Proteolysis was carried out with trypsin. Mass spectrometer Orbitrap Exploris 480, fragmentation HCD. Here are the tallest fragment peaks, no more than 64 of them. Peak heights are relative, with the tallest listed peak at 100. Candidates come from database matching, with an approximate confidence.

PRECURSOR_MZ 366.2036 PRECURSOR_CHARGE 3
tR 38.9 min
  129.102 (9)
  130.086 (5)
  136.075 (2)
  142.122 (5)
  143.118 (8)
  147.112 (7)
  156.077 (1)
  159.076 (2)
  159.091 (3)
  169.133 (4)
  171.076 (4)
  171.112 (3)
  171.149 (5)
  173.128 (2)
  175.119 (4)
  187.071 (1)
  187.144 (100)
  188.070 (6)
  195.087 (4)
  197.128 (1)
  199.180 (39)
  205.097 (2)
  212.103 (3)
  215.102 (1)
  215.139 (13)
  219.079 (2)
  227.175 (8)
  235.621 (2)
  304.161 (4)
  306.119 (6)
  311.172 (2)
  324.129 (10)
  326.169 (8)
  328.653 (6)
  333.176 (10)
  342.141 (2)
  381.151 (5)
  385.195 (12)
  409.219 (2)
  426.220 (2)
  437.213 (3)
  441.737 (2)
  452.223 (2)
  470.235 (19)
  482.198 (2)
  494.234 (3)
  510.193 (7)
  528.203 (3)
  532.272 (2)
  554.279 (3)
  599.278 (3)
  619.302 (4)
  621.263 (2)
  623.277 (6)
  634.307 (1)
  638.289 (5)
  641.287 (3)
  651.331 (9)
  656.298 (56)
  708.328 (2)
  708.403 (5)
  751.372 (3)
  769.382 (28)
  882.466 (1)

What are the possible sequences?
TLLLGEHGEK [99%]

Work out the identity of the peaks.
187.144 a2, 656.298 y6, 199.180 LL-28 internal, 769.382 y7, 470.235 y4, 215.139 b2, 385.195 y7^2, 324.129 GEH internal, 333.176 y3, 129.102 y1-18, 227.175 LL internal, 143.118 LG-28 internal, 147.112 y1, 306.119 GEH-18 internal, 328.653 y6^2, 381.151 GEHG internal, 638.289 y6-18, 130.086 y1-17, 195.087 HG internal, 437.213 LGEH internal, 599.278 y5, 751.372 y7-18, 171.112 LG internal, 452.223 y4-18, 159.076 GE-28 internal, 235.621 y4^2, 441.737 y8^2, 197.128 b2-18, 882.466 y8, 187.071 GE internal

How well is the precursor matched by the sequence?
That is an error of -3.1 ppm, since the calculated m/z is 366.2048.

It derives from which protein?
RING-type E3 ubiquitin transferase (AXG93_2318s1000, A0A176VN66), residues 919 to 928.